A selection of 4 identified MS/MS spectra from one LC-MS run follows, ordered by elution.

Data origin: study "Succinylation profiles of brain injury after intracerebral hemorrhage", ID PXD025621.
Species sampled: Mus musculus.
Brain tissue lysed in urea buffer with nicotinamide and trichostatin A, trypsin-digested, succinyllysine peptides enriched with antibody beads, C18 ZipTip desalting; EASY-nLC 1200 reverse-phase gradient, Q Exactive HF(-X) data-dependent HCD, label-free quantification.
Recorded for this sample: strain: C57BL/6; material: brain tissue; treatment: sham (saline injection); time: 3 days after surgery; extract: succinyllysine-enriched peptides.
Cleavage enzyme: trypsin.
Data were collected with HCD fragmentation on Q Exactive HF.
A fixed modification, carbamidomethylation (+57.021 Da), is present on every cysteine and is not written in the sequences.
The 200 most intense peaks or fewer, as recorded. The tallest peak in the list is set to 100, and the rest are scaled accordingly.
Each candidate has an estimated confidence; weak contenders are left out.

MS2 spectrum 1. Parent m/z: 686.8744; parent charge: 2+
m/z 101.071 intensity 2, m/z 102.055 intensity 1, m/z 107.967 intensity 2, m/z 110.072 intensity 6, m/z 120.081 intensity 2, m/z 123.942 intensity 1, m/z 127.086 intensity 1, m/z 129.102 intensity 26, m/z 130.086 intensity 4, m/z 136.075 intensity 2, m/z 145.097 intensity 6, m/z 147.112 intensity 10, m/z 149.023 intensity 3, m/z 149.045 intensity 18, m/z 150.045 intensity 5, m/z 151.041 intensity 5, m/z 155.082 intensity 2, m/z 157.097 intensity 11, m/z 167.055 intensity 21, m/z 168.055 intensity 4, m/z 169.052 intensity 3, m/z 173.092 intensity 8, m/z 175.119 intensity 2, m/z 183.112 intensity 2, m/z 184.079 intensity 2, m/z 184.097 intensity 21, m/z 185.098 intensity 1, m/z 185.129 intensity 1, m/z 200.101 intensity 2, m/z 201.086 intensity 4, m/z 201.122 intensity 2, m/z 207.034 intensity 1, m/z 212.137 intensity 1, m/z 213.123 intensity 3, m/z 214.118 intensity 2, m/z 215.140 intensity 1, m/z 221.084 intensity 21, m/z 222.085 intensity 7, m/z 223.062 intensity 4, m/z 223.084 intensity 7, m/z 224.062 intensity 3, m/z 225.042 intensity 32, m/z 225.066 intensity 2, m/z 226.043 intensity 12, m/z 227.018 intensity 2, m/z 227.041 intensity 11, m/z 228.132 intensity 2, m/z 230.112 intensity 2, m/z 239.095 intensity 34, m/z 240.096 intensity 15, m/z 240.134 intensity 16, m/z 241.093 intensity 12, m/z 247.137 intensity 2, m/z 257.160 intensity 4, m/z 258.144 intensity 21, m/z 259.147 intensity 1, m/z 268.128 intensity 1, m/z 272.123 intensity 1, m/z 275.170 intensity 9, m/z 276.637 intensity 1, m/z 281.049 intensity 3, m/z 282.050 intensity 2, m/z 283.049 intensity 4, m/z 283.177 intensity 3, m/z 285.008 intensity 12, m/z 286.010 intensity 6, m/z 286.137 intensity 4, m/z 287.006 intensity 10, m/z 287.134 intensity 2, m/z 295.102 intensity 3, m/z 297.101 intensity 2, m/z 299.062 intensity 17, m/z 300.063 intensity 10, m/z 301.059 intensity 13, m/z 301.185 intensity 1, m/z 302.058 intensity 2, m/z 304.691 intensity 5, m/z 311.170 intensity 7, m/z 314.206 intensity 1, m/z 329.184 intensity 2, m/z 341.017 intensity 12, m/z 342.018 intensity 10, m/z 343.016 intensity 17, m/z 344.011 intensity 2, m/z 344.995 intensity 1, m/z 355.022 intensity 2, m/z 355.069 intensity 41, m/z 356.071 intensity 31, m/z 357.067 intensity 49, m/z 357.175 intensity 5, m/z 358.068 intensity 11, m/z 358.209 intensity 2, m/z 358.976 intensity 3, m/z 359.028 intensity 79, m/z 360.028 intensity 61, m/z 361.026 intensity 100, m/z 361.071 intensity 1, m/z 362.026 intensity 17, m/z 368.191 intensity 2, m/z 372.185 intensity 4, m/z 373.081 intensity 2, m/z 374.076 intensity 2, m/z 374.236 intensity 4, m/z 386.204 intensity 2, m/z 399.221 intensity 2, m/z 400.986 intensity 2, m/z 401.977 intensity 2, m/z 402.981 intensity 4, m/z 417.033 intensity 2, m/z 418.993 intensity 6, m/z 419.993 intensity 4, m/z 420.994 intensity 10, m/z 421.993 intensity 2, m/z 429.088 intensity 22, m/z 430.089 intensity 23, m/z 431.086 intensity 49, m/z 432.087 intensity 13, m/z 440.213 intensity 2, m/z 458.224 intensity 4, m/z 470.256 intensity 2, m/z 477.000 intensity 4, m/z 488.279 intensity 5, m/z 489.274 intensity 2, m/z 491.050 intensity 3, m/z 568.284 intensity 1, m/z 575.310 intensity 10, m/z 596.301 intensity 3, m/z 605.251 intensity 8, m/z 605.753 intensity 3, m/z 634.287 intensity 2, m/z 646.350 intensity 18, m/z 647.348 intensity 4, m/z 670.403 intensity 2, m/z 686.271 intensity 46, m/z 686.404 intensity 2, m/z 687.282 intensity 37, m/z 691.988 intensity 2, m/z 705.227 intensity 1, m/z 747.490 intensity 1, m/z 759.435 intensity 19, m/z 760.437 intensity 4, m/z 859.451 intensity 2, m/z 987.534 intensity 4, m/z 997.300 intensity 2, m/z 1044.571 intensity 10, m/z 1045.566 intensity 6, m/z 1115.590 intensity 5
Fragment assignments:
- 147.112: y1 +K
- 275.170: y2 +Q
- 374.236: y3 +V
- 488.279: y4 +N
- 575.310: y5 +S
- 646.350: y6 +A
- 759.435: y7 +I
- 987.534: y8 +K[+100.0160]
- 1044.571: y9 +G
- 1115.590: y10 +A
- 157.097: b2 +GV
- 258.144: b3 +T
- 329.184: b4 +A
- 386.204: b5 +G
- 130.086: y1-17
- 257.160: y2-18
- 240.134: b3-18
- 311.170: b4-18
- 368.191: b5-18
- 596.301: b6-18
- 129.102: a2
- 301.185: a4
- 358.209: a5
- 101.071: Imm-Q
- 259.147: b3 13C
- 647.348: y6 13C
- 760.437: y7 13C
- 1045.566: y9 13C
Likeliest peptide: GVTAGK[+100.0160]IASNVQK (secure, 99%)
Mods: succinylation on K6 | Calculated mass: 1371.7358 Da | Backbone bonds with an ion: 11 of 12 | Species: Mus musculus | Measured neutral mass: 1371.734 Da

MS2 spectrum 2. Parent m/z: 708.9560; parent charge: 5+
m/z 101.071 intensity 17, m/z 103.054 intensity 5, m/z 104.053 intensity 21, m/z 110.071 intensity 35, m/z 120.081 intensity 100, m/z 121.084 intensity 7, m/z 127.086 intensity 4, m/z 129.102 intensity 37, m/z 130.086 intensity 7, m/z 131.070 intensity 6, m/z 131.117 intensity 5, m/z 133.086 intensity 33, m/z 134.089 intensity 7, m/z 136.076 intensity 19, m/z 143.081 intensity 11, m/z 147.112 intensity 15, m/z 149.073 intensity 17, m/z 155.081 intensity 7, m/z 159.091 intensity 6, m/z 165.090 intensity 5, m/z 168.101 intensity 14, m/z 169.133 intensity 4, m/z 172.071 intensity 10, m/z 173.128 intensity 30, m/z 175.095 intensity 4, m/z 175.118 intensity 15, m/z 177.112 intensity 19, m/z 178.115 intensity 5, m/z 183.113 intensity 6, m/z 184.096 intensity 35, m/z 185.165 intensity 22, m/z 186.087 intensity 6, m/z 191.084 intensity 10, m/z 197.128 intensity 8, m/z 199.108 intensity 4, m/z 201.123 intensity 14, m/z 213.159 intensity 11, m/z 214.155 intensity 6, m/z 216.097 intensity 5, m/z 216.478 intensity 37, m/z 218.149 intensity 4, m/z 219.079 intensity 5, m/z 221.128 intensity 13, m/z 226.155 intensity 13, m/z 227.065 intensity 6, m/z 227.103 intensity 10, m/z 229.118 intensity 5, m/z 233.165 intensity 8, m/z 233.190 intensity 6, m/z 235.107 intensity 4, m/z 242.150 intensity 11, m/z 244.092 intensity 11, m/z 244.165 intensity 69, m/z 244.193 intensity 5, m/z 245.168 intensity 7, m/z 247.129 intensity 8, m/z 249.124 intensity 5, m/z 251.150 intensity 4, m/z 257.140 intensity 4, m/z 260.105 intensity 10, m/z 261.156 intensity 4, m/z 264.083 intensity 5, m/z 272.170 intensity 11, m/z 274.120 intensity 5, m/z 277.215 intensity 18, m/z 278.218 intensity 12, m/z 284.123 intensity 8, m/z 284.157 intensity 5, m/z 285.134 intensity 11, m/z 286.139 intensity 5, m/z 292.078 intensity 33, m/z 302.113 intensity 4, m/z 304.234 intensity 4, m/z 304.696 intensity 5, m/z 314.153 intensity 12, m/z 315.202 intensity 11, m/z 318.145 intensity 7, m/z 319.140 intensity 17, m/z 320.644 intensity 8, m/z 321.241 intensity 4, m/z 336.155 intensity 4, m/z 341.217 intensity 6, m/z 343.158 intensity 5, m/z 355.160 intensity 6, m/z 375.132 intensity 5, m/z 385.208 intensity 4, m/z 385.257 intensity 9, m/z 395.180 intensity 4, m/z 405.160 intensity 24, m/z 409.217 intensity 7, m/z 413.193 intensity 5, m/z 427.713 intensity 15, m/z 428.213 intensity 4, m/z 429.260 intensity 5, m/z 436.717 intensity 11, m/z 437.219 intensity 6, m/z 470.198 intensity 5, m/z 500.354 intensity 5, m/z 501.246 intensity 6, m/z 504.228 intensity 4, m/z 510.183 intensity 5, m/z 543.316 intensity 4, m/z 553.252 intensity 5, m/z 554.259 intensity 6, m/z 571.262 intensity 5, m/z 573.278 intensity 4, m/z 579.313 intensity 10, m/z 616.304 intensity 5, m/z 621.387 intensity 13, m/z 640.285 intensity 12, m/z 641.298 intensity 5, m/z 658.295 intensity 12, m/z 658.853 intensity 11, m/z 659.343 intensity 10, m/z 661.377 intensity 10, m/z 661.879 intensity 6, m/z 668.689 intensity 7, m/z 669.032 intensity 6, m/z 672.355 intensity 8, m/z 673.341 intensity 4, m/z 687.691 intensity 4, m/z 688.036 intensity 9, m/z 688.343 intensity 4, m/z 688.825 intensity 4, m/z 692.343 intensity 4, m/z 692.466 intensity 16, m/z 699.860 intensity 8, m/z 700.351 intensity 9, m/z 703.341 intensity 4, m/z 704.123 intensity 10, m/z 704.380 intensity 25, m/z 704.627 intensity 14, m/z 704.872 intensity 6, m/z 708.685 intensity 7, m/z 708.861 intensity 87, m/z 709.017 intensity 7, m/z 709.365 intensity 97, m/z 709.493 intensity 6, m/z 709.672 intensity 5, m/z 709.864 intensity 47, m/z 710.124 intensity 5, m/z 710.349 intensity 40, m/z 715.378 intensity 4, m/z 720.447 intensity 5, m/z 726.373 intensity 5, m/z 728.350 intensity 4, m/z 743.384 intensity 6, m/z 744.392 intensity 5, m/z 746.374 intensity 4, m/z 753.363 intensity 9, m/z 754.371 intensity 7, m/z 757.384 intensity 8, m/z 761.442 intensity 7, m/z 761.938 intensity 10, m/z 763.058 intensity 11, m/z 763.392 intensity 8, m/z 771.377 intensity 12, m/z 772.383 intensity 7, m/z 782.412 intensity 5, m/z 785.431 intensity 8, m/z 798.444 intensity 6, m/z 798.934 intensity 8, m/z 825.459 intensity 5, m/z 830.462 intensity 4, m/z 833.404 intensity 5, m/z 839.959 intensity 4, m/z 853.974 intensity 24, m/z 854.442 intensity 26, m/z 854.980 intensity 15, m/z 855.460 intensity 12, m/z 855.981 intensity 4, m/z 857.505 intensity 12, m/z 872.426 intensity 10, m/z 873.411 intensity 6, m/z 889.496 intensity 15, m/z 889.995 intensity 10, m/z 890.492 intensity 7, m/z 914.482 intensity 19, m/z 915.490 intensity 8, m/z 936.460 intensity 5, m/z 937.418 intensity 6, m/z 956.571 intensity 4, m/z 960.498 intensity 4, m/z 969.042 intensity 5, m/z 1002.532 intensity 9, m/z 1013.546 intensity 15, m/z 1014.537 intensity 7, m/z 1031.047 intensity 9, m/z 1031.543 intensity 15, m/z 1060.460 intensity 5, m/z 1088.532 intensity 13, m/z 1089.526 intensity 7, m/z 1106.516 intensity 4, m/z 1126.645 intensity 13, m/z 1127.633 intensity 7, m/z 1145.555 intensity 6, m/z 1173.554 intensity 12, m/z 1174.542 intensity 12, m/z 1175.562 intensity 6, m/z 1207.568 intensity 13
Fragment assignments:
- 175.118: y1 +R
- 272.170: y2 +P
- 385.257: y3 +L
- 621.387: y5 +HV
- 720.447: y6 +V
- 857.505: y7 +H
- 429.260: y7^2
- 956.571: y8 +V
- 661.377: y10^2 +K[+100.0160]H
- 761.442: y12^2 +TV
- 825.459: y13^2 +Q
- 853.974: y14^2 +G
- 889.496: y15^2 +A
- 1002.532: y17^2 +PE
- 668.689: y17^3
- 1031.047: y18^2 +G
- 687.691: y18^3
- 285.134: b2 +HF
- 413.193: b3 +Q
- 571.262: b5 +GT
- 658.295: b6 +S
- 771.377: b7 +I
- 872.426: b8 +T
- 436.717: b8^2
- 1106.516: b10 +FS
- 395.180: b3-18
- 553.252: b5-18
- 640.285: b6-18
- 320.644: b6-18^2
- 753.363: b7-18
- 427.713: b8-18^2
- 501.246: b9-18^2
- 1088.532: b10-18
- 937.418: b18-18^2
- 257.140: a2
- 743.384: a7
- 284.123: int GPE
- 318.145: int TFS-18
- 336.155: int TFS
- 355.160: int GPEA
- 375.132: int MQD
- 101.071: Imm-Q
- 104.053: Imm-M
- 110.071: Imm-H
- 120.081: Imm-F
- 121.084: Imm-F 13C
- 286.139: b2 13C
- 428.213: b8-18^2 13C
- 437.219: b8^2 13C
- 661.879: y10^2 13C
- 744.392: a7 13C
- 754.371: b7-18 13C
- 761.938: y12^2 13C
- 772.383: b7 13C
- 889.995: y15^2 13C
- 890.492: y15^2 13C2
- 1031.543: y18^2 13C
- 1089.526: b10-18 13C
Likeliest peptide: HFQGTSITFSMQDGPEAGQTVK[+100.0160]HVHVHVLPR (secure, 99%)
Mods: succinylation on K22 | Calculated mass: 3539.7368 Da | Backbone bonds with an ion: 21 of 30 | Species: Mus musculus | Measured neutral mass: 3539.744 Da

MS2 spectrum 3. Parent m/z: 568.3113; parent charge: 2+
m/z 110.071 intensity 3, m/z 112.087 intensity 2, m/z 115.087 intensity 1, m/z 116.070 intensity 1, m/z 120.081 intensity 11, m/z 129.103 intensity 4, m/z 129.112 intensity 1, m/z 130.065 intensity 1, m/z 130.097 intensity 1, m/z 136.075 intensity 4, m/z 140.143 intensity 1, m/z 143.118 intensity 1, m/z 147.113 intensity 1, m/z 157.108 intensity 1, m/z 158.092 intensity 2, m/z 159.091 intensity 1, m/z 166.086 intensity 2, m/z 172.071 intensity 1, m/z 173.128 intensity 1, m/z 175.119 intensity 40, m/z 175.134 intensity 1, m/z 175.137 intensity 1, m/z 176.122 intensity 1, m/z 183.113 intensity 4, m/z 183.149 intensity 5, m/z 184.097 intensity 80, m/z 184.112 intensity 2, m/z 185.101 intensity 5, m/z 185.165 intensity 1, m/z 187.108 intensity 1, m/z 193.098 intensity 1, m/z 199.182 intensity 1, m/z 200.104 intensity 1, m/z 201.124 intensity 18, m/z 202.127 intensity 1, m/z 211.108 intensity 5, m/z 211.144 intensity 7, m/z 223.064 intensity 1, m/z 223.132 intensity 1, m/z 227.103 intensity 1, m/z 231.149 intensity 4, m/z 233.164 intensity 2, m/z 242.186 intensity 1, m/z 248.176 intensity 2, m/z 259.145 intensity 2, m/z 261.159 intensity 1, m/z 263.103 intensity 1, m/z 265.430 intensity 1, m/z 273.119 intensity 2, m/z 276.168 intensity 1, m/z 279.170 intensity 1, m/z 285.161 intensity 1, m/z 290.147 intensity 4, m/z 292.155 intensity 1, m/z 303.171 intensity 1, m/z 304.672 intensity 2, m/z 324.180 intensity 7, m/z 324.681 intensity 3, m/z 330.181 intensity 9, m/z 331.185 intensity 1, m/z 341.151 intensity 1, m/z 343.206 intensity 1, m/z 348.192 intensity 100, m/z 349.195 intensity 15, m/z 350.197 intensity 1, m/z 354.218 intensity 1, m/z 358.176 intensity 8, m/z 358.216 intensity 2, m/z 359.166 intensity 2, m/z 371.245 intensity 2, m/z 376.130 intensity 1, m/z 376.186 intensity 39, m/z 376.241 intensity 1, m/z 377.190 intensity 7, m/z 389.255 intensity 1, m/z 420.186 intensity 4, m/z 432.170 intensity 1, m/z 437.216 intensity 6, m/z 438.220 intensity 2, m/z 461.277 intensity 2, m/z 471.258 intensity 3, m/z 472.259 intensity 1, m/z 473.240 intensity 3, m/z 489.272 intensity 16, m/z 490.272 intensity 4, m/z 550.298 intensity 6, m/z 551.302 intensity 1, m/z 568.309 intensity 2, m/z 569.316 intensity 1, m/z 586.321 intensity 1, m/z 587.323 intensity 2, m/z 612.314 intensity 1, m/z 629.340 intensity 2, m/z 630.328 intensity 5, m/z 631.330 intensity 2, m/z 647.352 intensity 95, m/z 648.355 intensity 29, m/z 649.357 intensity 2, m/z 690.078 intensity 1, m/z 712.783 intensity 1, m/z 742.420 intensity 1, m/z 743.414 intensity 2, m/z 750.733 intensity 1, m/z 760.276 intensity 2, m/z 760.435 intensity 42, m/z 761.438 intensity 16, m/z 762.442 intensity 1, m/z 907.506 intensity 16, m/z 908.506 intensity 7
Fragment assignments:
- 175.119: y1 +R
- 290.147: y2 +D
- 437.216: y3 +F
- 550.298: y4 +L
- 647.352: y5 +P
- 324.180: y5^2
- 760.435: y6 +L
- 907.506: y7 +F
- 376.186: b2 +K[+100.0160]F
- 489.272: b3 +L
- 586.321: b4 +P
- 157.108: y1-18
- 158.092: y1-17
- 273.119: y2-17
- 420.186: y3-17
- 629.340: y5-18
- 630.328: y5-17
- 742.420: y6-18
- 743.414: y6-17
- 358.176: b2-18
- 471.258: b3-18
- 201.124: a1
- 348.192: a2
- 461.277: a3
- 568.309: precursor^2
- 183.149: int LP-28
- 211.144: int LP
- 233.164: int FL-28
- 261.159: int FL
- 263.103: int FD
- 358.216: int FLP
- 473.240: int PLFD
- 112.087: Imm-R-17
- 120.081: Imm-F
- 129.112: Imm-R
- 176.122: y1 13C
- 202.127: a1 13C
- 324.681: y5^2 13C
- 349.195: a2 13C
- 350.197: a2 13C2
- 377.190: b2 13C
- 438.220: y3 13C
- 472.259: b3-18 13C
- 490.272: b3 13C
- 551.302: y4 13C
- 631.330: y5-17 13C
- 648.355: y5 13C
- 649.357: y5 13C2
- 761.438: y6 13C
- 762.442: y6 13C2
- 908.506: y7 13C
Likeliest peptide: K[+100.0160]FLPLFDR (secure, 99%)
Mods: succinylation on K1 | Calculated mass: 1134.6073 Da | Backbone bonds with an ion: 7 of 7 | Species: Mus musculus | Measured neutral mass: 1134.608 Da

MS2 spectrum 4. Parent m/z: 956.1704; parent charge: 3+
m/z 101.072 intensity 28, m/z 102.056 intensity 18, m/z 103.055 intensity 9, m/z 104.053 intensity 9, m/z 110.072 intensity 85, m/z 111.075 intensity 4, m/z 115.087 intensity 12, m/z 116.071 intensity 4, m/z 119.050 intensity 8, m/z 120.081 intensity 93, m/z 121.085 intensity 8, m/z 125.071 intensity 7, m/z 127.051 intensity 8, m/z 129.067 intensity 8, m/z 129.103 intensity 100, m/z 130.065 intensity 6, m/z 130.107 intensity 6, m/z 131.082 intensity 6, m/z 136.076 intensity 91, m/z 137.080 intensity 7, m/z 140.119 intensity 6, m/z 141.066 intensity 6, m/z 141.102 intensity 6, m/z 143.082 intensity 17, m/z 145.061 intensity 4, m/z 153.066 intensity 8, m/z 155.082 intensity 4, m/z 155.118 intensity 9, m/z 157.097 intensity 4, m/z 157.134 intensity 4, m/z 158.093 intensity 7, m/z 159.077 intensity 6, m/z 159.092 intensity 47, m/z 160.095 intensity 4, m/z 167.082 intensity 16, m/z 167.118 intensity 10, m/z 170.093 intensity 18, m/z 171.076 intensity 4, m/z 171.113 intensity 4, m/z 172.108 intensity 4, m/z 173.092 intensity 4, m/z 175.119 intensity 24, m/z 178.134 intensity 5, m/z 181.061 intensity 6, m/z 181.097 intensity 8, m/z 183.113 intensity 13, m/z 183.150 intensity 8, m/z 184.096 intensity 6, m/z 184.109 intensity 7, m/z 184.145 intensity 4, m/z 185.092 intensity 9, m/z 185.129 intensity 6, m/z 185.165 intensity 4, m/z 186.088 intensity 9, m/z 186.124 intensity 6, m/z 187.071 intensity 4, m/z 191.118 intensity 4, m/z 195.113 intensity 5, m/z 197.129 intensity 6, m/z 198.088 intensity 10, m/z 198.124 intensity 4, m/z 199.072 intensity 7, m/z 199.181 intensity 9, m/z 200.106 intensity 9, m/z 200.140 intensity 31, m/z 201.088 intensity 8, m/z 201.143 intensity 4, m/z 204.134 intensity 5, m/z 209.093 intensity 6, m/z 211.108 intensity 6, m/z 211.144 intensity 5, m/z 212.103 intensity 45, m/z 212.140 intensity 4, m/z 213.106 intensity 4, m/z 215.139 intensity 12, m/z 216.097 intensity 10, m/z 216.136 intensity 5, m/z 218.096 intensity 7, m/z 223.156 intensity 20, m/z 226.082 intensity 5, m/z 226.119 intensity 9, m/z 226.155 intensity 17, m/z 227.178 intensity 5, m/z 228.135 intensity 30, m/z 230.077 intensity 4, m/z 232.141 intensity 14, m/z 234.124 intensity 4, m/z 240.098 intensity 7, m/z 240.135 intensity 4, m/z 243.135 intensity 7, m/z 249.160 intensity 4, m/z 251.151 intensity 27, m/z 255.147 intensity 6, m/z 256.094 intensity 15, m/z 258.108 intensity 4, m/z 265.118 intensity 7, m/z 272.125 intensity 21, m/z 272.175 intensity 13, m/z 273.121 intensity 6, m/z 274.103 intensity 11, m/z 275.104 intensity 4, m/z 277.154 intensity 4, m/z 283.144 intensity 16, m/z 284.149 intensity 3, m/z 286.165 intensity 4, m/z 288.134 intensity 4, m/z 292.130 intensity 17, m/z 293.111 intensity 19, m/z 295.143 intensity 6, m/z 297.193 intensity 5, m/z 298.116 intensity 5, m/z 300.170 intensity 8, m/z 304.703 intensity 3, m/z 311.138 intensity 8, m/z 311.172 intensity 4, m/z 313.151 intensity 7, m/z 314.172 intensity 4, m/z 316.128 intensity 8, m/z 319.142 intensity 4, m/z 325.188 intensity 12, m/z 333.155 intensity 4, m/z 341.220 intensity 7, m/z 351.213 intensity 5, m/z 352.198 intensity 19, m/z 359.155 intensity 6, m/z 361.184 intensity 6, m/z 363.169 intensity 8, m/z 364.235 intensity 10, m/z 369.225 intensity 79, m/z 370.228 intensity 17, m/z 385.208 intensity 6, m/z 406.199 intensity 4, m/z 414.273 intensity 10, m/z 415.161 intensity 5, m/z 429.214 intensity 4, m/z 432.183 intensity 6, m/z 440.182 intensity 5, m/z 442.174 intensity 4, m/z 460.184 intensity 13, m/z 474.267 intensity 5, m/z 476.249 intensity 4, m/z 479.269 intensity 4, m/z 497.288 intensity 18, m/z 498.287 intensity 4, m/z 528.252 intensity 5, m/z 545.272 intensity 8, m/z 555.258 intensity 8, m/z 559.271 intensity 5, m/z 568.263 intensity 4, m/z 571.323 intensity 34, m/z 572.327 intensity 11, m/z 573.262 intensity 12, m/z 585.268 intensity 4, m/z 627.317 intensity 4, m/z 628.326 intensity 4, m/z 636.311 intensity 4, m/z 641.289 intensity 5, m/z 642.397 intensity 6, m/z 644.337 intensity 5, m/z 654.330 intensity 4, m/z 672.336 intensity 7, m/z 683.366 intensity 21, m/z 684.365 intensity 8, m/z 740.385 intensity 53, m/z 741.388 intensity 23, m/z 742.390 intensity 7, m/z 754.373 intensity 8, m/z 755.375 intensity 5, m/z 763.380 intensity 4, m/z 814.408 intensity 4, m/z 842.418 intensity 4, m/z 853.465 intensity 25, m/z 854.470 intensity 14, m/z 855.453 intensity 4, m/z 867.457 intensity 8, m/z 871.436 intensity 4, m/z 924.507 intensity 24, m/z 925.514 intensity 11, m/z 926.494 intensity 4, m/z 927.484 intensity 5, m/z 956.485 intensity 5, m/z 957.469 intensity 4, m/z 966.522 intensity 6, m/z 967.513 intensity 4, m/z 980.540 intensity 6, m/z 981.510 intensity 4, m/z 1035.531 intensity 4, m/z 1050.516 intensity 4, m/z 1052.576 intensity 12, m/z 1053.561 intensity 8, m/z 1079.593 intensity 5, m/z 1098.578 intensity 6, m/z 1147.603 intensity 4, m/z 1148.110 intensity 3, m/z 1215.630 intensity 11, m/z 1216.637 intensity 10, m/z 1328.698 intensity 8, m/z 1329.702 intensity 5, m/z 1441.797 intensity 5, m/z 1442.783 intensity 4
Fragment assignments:
- 175.119: y1 +R
- 272.175: y2 +P
- 369.225: y3 +P
- 497.288: y4 +Q
- 683.366: y5 +W
- 740.385: y6 +G
- 853.465: y7 +L
- 924.507: y8 +A
- 1052.576: y9 +Q
- 1215.630: y10 +Y
- 1328.698: y11 +L
- 1441.797: y12 +L
- 1147.603: y19^2
- 145.061: b2 +GS
- 274.103: b3 +E
- 460.184: b4 +W
- 573.262: b5 +L
- 672.336: b6 +V
- 158.093: y1-17
- 255.147: y2-17
- 351.213: y3-18
- 352.198: y3-17
- 1035.531: y9-17
- 127.051: b2-18
- 256.094: b3-18
- 442.174: b4-18
- 555.258: b5-18
- 654.330: b6-18
- 842.418: b8-18
- 545.272: a5
- 644.337: a6
- 363.169: int YQA
- 364.235: int HLL
- 429.214: int EWL
- 476.249: int LYQA
- 101.072: Imm-Q
- 102.056: Imm-E
- 110.072: Imm-H
- 136.076: Imm-Y
- 159.092: Imm-W
- 111.075: Imm-H 13C
- 137.080: Imm-Y 13C
- 160.095: Imm-W 13C
- 275.104: b3 13C
- 370.228: y3 13C
- 498.287: y4 13C
- 684.365: y5 13C
- 741.388: y6 13C
- 742.390: y6 13C2
- 854.470: y7 13C
- 925.514: y8 13C
- 1148.110: y19^2 13C
- 1216.637: y10 13C
- 1329.702: y11 13C
Likeliest peptide: GSEWLVSTSK[+100.0160]HLLLYQALGWQPPR (secure, 99%)
Mods: succinylation on K10 | Calculated mass: 2865.4814 Da | Backbone bonds with an ion: 17 of 23 | Species: Mus musculus | Measured neutral mass: 2865.489 Da